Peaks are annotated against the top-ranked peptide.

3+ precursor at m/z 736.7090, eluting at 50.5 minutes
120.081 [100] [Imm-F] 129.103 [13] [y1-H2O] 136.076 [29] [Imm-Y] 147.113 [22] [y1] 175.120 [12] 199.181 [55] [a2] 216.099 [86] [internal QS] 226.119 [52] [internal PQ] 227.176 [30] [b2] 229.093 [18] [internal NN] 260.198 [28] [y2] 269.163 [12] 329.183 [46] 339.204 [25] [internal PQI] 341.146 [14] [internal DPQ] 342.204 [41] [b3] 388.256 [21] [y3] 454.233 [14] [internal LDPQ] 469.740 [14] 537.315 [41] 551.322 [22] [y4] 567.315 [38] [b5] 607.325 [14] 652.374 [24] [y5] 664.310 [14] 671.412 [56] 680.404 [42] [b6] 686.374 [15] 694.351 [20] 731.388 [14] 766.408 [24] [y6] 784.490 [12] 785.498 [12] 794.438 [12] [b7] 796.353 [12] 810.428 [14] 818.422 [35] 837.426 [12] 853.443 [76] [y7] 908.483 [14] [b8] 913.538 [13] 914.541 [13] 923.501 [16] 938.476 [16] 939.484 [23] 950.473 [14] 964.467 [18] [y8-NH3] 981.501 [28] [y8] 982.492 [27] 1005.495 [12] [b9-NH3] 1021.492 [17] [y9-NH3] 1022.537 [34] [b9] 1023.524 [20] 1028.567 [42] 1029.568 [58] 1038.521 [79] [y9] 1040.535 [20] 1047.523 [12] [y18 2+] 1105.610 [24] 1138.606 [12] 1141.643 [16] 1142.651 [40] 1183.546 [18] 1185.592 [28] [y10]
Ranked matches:
* ILDPQINNNFGQSNTYQLK picked at isotope +1: 90%
Modifications: none
Calculated mass: 2206.1018 Da
Matched intensity: 59%
From protein: Transmembrane protease serine 11A (TMPRSS11A, Q6ZMR5)
Precursor neutral mass: 2207.105 Da (M+1 peak)

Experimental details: The specimen is from Homo sapiens. enzyme=trypsin. Fragment ions were generated by HCD.